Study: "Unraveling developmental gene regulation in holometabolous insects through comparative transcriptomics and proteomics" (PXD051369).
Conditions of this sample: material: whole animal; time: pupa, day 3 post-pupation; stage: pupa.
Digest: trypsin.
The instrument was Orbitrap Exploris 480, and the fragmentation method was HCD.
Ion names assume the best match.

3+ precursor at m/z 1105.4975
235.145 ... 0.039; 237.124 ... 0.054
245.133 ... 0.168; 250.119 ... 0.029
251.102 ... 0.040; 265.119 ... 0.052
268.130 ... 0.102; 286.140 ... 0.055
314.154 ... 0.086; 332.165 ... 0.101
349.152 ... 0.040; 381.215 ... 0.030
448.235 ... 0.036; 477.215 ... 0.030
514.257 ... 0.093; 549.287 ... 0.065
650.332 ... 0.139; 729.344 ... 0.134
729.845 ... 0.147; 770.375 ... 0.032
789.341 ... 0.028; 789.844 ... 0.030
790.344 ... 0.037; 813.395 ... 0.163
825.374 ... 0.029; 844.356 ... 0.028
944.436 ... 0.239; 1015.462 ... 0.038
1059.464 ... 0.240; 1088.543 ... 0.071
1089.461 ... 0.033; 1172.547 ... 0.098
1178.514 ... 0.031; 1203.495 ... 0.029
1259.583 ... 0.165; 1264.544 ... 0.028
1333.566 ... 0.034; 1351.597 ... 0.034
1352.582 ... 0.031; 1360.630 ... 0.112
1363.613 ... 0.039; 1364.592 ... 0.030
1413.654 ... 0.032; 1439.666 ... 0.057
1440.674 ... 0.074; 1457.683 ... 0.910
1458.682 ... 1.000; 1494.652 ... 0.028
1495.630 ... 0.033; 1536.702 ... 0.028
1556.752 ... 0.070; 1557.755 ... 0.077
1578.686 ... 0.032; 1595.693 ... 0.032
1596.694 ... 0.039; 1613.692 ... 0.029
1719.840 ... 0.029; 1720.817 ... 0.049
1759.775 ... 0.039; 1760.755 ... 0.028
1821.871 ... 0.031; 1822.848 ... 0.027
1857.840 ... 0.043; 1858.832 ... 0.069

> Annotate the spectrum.
y3: 448.24
y4: 549.29
y5: 650.33
y6: 813.40
y7: 944.44
y8: 1059.46
y9: 1172.55
y10: 1259.58
y11: 1360.63
y12: 1457.68
y12(2+): 729.34
y13: 1556.75
b2: 245.13
b3: 332.17
b10: 1203.50
b12: 1494.65
b13: 1595.69
b15: 1857.84
y12-H2O: 1439.67
b3-H2O: 314.15
b4-H2O: 477.22
b13-H2O(2+): 789.34
b13-NH3(2+): 789.84
int(YT-CO): 237.12
int(SY): 251.10
int(YT): 265.12
int(PTS-H2O): 268.13
int(PTS): 286.14
int(YGQ): 349.15
int(PTSLD): 514.26
y12(2+) iso1: 729.85
b13-NH3(2+) iso1: 790.34
y12-H2O iso1: 1440.67
y12 iso1: 1458.68
y13 iso1: 1557.76
b13 iso1: 1596.69
b15 iso1: 1858.83

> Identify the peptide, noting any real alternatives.
MLSYGQYNMDKYTYVPTSLDMYTTC[+57.0215]LR, probability 99%

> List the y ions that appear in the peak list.
y3, y4, y5, y6, y7, y8, y9, y10, y11, y12 and y13.

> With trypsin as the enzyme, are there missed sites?
1 left uncut: after K11.

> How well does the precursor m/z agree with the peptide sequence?
m/z calculated: 1105.5007. Resulting error: -2.9 ppm.